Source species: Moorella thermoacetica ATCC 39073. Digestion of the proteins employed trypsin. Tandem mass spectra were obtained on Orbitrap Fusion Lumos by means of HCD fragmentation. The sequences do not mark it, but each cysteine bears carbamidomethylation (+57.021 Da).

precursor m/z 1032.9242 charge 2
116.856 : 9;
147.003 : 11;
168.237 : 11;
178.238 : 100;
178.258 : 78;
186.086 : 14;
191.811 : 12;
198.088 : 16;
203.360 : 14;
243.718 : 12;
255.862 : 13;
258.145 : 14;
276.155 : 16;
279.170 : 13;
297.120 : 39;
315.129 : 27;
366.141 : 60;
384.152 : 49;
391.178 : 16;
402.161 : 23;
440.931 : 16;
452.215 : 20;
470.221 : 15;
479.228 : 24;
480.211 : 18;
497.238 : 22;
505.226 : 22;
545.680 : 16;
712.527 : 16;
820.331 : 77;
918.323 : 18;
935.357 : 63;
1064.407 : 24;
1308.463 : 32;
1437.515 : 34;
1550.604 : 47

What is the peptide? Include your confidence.
EGQSILEDEEDGEENDEK [99%]

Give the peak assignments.
int GQ	186.086
y2-H2O	258.145
y2	276.155
b3-H2O	297.120
b3	315.129
b4-H2O	384.152
y3	391.178
b4	402.161
b5-H2O	497.238
y4	505.226
y7	820.331
y8-NH3	918.323
y8	935.357
y9	1064.407
y11	1308.463
y12	1437.515
y13	1550.604

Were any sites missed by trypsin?
Count: 0.

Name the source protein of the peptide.
ATPases involved in chromosome partitioning-like protein (Moth_0330, Q2RLM5), residues 125 to 142; it is shared, with other genes numbering 1.

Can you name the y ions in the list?
y2, y3, y4, y7, y8, y9, y11, y12 and y13.